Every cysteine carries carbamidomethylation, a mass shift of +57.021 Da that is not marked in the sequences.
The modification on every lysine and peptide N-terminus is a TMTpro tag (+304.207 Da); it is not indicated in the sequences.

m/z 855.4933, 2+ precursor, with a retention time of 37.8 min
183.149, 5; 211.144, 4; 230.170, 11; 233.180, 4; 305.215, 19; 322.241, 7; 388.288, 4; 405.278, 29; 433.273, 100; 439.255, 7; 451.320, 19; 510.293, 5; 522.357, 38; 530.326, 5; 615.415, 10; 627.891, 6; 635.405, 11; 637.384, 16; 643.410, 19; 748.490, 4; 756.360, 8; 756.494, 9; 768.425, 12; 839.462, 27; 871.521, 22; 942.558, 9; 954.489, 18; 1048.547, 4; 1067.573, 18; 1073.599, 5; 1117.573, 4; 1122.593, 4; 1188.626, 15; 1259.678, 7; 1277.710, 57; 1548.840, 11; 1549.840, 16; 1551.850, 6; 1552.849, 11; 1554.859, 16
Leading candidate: QPILDAMDAK
Match confidence: near certain
Other candidates: none
Calculated mass: 1708.9679 Da | Mass error: +2.4 ppm | Matched intensity: 78% | Protein match: Serine/threonine-protein kinase 3 (Stk3, Q9JI10) | Position in protein: 481-490 | Organism: Mus musculus
Fragment assignments: internal PI-CO 183.149 | internal PI 211.144 | whole tag 305.215 | a1 405.278 | b1 433.273 | internal PILD 439.255 | y1 451.320 | internal PILDA 510.293 | y2 522.357 | b2 530.326 | a3 615.415 | y3 637.384 | b3 643.410 | b4 756.494 | y4 768.425 | y5 839.462 | b5 871.521 | b6 942.558 | y6 954.489 | y7 1067.573 | b7 1073.599 | b8 1188.626 | y9 1277.710

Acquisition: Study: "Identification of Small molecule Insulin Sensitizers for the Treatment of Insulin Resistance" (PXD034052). Sample organism: Mus musculus. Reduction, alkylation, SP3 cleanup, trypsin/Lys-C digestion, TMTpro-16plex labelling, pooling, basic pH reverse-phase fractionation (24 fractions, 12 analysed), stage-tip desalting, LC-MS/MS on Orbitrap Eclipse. Peptides were produced with trypsin as the protease. Instrument used: Orbitrap Eclipse. Fragmentation used: HCD.